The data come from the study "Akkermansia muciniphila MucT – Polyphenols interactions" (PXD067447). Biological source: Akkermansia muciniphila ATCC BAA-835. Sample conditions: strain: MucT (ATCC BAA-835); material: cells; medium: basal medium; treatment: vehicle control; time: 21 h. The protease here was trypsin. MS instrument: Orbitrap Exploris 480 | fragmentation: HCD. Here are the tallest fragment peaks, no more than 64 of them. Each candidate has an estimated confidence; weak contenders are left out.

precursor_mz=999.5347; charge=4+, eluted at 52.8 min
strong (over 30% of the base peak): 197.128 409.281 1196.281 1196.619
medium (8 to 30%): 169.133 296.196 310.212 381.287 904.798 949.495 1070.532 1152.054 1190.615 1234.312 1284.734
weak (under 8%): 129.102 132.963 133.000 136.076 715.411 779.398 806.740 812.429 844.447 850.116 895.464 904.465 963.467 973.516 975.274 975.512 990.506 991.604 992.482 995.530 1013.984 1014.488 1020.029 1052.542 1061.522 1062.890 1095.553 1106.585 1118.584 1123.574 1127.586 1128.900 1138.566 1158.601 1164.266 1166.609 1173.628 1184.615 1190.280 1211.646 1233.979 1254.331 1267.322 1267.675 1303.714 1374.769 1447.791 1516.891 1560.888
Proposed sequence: VPVLPGDTPESLHARIQEQEHTLYPAMIARVLETLA
Confidence: toss-up
Neutral mass: 3994.110 Da
Ion assignments:
ion	m/z
imm. Y	136.076
a2	169.133
b2	197.128
b3	296.196
PVL internal	310.212
a4	381.287
b4	409.281
b23³⁺	850.116
b24³⁺	904.465
b24³⁺ M+1	904.798
y18-NH3²⁺	1020.029
y29³⁺	1106.585
y32³⁺	1196.281
y32³⁺ M+1	1196.619
y33³⁺	1233.979
y33³⁺ M+1	1234.312
y12	1284.734
y13	1447.791
y14	1560.888